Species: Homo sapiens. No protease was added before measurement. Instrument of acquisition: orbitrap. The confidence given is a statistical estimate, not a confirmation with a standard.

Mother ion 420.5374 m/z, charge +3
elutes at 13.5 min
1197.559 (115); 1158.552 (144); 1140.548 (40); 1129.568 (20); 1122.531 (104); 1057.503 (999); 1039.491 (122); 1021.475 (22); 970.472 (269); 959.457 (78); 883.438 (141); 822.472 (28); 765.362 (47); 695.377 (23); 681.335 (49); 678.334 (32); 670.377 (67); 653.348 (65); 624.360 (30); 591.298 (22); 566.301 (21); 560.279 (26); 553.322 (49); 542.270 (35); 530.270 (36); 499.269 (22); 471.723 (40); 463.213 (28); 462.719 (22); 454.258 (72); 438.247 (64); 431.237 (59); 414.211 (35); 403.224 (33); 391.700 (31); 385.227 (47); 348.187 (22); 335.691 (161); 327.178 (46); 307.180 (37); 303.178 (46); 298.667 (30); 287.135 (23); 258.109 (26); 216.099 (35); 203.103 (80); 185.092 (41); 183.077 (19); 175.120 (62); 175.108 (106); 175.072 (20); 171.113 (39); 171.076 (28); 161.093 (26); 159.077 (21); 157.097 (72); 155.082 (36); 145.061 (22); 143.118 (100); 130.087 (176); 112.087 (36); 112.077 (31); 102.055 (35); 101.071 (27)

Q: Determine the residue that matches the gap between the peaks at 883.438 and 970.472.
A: The peaks are 87.034 apart, matching serine (S) with residue mass 87.032.

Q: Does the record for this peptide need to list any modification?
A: No reportable modification.

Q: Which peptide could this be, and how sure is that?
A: TTSSTSSGGYRR
Confidence in the match: secure, 99%
Runners-up: none

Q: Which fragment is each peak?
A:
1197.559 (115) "unassigned"; 1158.552 (144) "y11"; 1140.548 (40) "y11-H2O"; 1129.568 (20) "unassigned"; 1122.531 (104) "unassigned"; 1057.503 (999) "y10"; 1039.491 (122) "y10-H2O"; 1021.475 (22) "unassigned"; 970.472 (269) "y9"; 959.457 (78) "unassigned"; 883.438 (141) "y8"; 822.472 (28) "unassigned"; 765.362 (47) "y7-NH3"; 695.377 (23) "unassigned"; 681.335 (49) "unassigned"; 678.334 (32) "y6-NH3"; 670.377 (67) "unassigned"; 653.348 (65) "unassigned"; 624.360 (30) "unassigned"; 591.298 (22) "y5-NH3"; 566.301 (21) "unassigned"; 560.279 (26) "unassigned"; 553.322 (49) "unassigned"; 542.270 (35) "unassigned"; 530.270 (36) "unassigned"; 499.269 (22) "unassigned"; 471.723 (40) "unassigned"; 463.213 (28) "unassigned"; 462.719 (22) "unassigned"; 454.258 (72) "unassigned"; 438.247 (64) "unassigned"; 431.237 (59) "unassigned"; 414.211 (35) "unassigned"; 403.224 (33) "unassigned"; 391.700 (31) "y7++"; 385.227 (47) "unassigned"; 348.187 (22) "y6++"; 335.691 (161) "unassigned"; 327.178 (46) "unassigned"; 307.180 (37) "unassigned"; 303.178 (46) "unassigned"; 298.667 (30) "unassigned"; 287.135 (23) "unassigned"; 258.109 (26) "unassigned"; 216.099 (35) "unassigned"; 203.103 (80) "b2"; 185.092 (41) "b2-H2O"; 183.077 (19) "unassigned"; 175.120 (62) "y1"; 175.108 (106) "a2"; 175.072 (20) "int SS"; 171.113 (39) "unassigned"; 171.076 (28) "unassigned"; 161.093 (26) "unassigned"; 159.077 (21) "unassigned"; 157.097 (72) "unassigned"; 155.082 (36) "unassigned"; 145.061 (22) "int SG"; 143.118 (100) "unassigned"; 130.087 (176) "unassigned"; 112.087 (36) "immonium R-NH3"; 112.077 (31) "unassigned"; 102.055 (35) "unassigned"; 101.071 (27) "unassigned"

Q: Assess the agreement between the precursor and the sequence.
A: We calculate m/z 420.5373, so the error is +0.1 ppm.

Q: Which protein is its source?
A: Abl interactor 1 (ABI1, Q8IZP0), residues 324 to 335.

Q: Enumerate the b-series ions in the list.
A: b2.